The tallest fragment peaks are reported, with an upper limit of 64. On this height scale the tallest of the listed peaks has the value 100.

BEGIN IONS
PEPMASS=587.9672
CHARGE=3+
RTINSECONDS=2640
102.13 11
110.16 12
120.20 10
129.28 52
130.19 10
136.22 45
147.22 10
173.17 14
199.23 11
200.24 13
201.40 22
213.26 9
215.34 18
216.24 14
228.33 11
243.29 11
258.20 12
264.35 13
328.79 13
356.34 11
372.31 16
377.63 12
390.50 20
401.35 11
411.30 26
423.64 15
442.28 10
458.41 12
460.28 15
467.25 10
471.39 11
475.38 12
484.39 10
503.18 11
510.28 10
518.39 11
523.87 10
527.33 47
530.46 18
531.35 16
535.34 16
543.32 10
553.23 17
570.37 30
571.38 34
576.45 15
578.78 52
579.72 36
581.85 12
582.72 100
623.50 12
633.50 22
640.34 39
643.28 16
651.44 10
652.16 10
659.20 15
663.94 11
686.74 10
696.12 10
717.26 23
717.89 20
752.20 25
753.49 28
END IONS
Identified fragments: immonium H 110.16, immonium Y 136.22, y1+ 147.22, b4+ 460.28, y4-NH3+ 510.28, y4+ 527.33, b5-H2O+ 570.37, y9-H2O++ 578.78, y5+ 640.34, y12++ 752.20, y6+ 753.49
Leading candidate: KMSIQEYELIHQDK 0.99
Mass error: +1.7 ppm
Share of listed intensity explained: 26%
Bonds covered: 6 of 13
Taxon: Mus musculus
Order taken from the database: K1-M2, S3-I4, Q5-E8, H11-D13

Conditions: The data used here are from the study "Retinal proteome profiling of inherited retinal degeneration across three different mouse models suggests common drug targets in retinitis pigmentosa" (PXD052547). Source organism: Mus musculus. Sample conditions: material: retina; genotype: RhoP23H/WT heterozygous; health: retinitis pigmentosa model (autosomal dominant). The proteins underwent trypsin digestion. The instrument was Orbitrap Fusion Lumos, and the fragmentation method was HCD. Fragment masses are of low resolution, good to about 0.5 m/z.